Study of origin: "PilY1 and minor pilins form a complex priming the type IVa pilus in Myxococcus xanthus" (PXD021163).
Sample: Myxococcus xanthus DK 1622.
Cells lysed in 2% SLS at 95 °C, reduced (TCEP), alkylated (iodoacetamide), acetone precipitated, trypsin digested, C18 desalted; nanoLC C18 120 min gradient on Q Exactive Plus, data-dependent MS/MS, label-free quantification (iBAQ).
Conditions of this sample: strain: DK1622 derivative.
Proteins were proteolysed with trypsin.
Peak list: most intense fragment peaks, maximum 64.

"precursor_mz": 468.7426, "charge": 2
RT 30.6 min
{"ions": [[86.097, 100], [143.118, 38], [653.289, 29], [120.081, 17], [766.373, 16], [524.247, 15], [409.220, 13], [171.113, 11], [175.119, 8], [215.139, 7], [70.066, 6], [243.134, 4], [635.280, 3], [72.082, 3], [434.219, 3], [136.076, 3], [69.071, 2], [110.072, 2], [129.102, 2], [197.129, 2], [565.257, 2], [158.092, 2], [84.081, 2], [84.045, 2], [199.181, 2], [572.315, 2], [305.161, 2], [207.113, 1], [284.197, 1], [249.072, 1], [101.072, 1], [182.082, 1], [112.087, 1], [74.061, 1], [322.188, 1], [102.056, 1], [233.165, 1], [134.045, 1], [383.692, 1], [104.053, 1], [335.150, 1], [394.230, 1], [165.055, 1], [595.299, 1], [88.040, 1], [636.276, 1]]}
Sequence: GLIEDSFR
Assignment confidence: 99%
PTMs: none; Intensity explained: 85%; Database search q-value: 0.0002; From protein: Uncharacterized protein (MXAN_4413, Q1D439); Organism: Myxococcus xanthus; Observed mass: 935.471 Da; Order taken from the database: G1-L2
Matched peaks:
- imm(E-H2O), 84.045
- imm(L/I), 86.097
- imm(D), 88.040
- imm(E), 102.056
- imm(R-NH3), 112.087
- imm(F), 120.081
- a2, 143.118
- y1-NH3, 158.092
- b2, 171.113
- y1, 175.119
- int. IE-CO, 215.139
- int. IE, 243.134
- b3, 284.197
- y2-NH3, 305.161
- y2, 322.188
- y6++, 383.692
- y3, 409.220
- y4, 524.247
- y5-H2O, 635.280
- y5, 653.289
- y6, 766.373